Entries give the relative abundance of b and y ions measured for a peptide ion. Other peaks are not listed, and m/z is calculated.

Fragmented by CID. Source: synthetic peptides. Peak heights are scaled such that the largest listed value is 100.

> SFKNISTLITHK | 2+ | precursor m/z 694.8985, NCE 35
235.1077|2%(b2) 284.1717|6%(y2)
339.1845|3%(b6^2+) 363.2027|4%(b3)
385.2194|17%(y3) 389.7083|3%(b7^2+)
400.2372|2%(y7^2+) 446.2504|2%(b8^2+)
477.2456|13%(b4) 498.3035|9%(y4)
502.7924|8%(b9^2+) 513.8007|4%(y9^2+)
553.3162|6%(b10^2+) 577.8482|42%(y10^2+)
590.3297|22%(b5) 611.3875|12%(y5)
621.8457|15%(b11^2+) 651.3824|28%(y11^2+)
677.3617|100%(b6) 712.4352|7%(y6)
778.4094|6%(b7) 799.4672|40%(y7)
891.4935|4%(b8) 912.5513|22%(y8)
1004.5775|11%(b9) 1026.5942|48%(y9)
1105.6252|7%(b10) 1154.6892|4%(y10)
1242.6841|8%(b11)

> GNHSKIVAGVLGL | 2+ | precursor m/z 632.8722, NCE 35
189.1234|1%(y2) 302.2074|14%(y3)
309.1306|2%(b3) 396.1626|4%(b4)
401.2758|1%(y4) 404.2272|2%(b8^2+)
432.7379|4%(b9^2+) 458.2973|7%(y5)
482.2722|36%(b10^2+) 524.2576|3%(b5)
529.3344|21%(y6) 538.8142|100%(b11^2+)
547.3400|28%(y11^2+) 567.3250|41%(b12^2+)
604.3615|13%(y12^2+) 637.3416|3%(b6)
736.4100|27%(b7) 741.4869|3%(y8)
807.4471|20%(b8) 864.4686|7%(b9)
869.5818|5%(y9) 956.6139|10%(y10)
963.5370|37%(b10) 1076.6211|3%(b11)

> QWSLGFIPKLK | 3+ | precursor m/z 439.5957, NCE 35
130.6021|4%(y2^2+) 243.1759|20%(y4^2+)
299.7180|9%(y5^2+) 315.1452|2%(b2)
373.2522|5%(y6^2+) 402.1772|63%(b3)
458.3049|15%(y8^2+) 485.3446|100%(y4)
501.8210|41%(y9^2+) 572.2827|1%(b5)
585.8372|6%(b10^2+) 594.8606|2%(y10^2+)
598.4286|5%(y5) 719.3511|13%(b6)
802.5186|1%(y7)

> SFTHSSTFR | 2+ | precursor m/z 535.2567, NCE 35
175.1190|3%(y1) 235.1077|10%(b2)
322.1874|4%(y2) 324.1428|1%(b6^2+)
336.1554|8%(b3) 367.6826|53%(y6^2+)
374.6667|3%(b7^2+) 418.2065|100%(y7^2+)
423.2350|5%(y3) 448.2009|2%(b8^2+)
473.2143|14%(b4) 491.7407|12%(y8^2+)
510.2671|26%(y4) 560.2463|10%(b5)
597.2991|76%(y5) 647.2784|3%(b6)
734.3580|43%(y6) 748.3260|3%(b7)
835.4057|37%(y7) 895.3945|4%(b8)

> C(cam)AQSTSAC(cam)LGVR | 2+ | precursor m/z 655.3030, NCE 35
232.0750|12%(b2) 274.1874|7%(y2)
331.2088|32%(y3) 360.1336|40%(b3)
444.2929|19%(y4) 447.1656|17%(b4)
539.7691|15%(y10^2+) 548.2133|12%(b5)
575.2877|4%(y11^2+) 604.3235|42%(y5)
635.2454|12%(b6) 675.3607|38%(y6)
706.2825|6%(b7) 762.3927|93%(y7)
863.4404|47%(y8) 866.3131|7%(b8)
950.4724|100%(y9) 979.3972|16%(b9)
1036.4187|8%(b10) 1078.5310|36%(y10)
1135.4871|14%(b11)

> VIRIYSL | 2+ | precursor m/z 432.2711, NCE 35
132.1019|16%(y1) 213.1598|19%(b2)
219.1339|67%(y2) 323.2078|2%(b5^2+)
366.7238|27%(b6^2+) 369.2609|20%(b3)
382.1973|14%(y3) 482.3449|17%(b4)
495.2813|9%(y4) 645.4083|100%(b5)
651.3824|75%(y5) 732.4403|75%(b6)
764.4665|6%(y6)

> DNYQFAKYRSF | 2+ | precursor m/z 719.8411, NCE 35
230.0771|13%(b2) 253.1183|1%(y2)
393.1405|16%(b3) 409.2194|27%(y3)
434.2034|1%(b7^2+) 459.7452|3%(y7^2+)
515.7350|21%(b8^2+) 521.1990|7%(b4)
523.7745|13%(y8^2+) 572.2827|95%(y4)
593.7856|58%(b9^2+) 605.3062|46%(y9^2+)
637.3016|22%(b10^2+) 662.3276|91%(y10^2+)
668.2675|23%(b5) 700.3777|50%(y5)
739.3046|7%(b6) 771.4148|86%(y6)
867.3995|5%(b7) 918.4832|100%(y7)
1030.4629|18%(b8) 1046.5417|34%(y8)
1186.5640|2%(b9) 1209.6051|8%(y9)